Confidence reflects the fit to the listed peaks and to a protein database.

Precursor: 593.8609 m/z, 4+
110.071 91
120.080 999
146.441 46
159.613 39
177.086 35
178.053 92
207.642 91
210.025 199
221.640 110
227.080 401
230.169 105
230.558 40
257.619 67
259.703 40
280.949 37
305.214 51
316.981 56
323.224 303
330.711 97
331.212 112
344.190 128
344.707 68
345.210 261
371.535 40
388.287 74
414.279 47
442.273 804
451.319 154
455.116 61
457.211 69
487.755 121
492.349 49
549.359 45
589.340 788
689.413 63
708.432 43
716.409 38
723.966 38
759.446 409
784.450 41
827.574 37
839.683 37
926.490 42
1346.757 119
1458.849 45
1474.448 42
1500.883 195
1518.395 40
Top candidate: [TMTpro]-HFVALSTNTDK[TMTpro]VK[TMTpro], 99%
Mods: a TMTpro tag on the N-terminus, a TMTpro tag on K11 and a TMTpro tag on K13; Molecular formula: C89[13C]21H181N21[15N]6O29; Calculated monoisotopic mass: 2371.4045 Da; Mass error: +4.2 ppm; Backbone bonds with an ion: 7 of 12; Species: Rattus norvegicus; Measured neutral mass: 2371.414 Da
Explained peaks:
110.071  imm(H)
120.080  imm(F)
221.640  b1 2+
305.214  whole tag
344.707  b3 2+
414.279  a1
442.273  b1
451.319  y1
549.359  y4 2+
589.340  b2
759.446  b4
1500.883  y8

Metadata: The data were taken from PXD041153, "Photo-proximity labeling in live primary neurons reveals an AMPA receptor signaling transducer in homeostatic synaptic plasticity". In terms of species, the sample is from Rattus norvegicus. Experimental condition: material: primary neurons. The peptides result from digestion with trypsin. The mass spectrometer was Orbitrap Exploris 480. Fragment m/z values are singly charged equivalents where a charge could be assigned, and as recorded otherwise.